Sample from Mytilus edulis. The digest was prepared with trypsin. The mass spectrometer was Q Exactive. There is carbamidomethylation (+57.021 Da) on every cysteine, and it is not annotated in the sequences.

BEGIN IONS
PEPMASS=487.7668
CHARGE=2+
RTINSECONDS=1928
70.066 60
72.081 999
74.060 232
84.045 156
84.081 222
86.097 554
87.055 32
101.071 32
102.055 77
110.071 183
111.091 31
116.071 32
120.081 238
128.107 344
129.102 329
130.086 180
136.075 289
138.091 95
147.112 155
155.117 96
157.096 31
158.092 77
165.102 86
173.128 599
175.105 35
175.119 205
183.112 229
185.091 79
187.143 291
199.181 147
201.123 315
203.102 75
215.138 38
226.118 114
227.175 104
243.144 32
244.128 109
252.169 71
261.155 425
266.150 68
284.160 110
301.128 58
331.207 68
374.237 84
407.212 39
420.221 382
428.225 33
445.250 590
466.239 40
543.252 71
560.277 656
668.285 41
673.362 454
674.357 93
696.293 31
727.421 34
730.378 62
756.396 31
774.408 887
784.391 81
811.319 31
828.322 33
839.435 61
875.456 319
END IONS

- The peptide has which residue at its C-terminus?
  Residue: arginine (R).

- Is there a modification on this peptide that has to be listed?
  No.

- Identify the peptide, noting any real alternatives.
  1. VTTLDNGVR	almost certain

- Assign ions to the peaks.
  72.081 -> immonium V | 774.408 -> y7 | 560.277 -> y5 | 173.128 -> a2 | 445.250 -> y4 | 86.097 -> immonium L/I | 673.362 -> y6 | 129.102 -> GV-CO internal | 875.456 -> y8 | 201.123 -> b2 | 187.143 -> TL-CO internal | 74.060 -> immonium T | 183.112 -> b2-H2O | 175.119 -> y1 | 284.160 -> b3-H2O | 185.091 -> TT-H2O internal | 158.092 -> y1-NH3 | 203.102 -> TT internal | 543.252 -> y5-NH3 | 331.207 -> y3 | 215.138 -> TL internal | 175.105 -> TT-CO internal | 428.225 -> y4-NH3 | 87.055 -> immonium N | 756.396 -> y7-H2O | 157.096 -> GV internal

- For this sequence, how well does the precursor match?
  The calculated m/z comes out at 487.7669, for an error of -0.2 ppm.

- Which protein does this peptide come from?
  PMPCB (MEDL_35824, A0A8S3SL70), residues 50 to 58.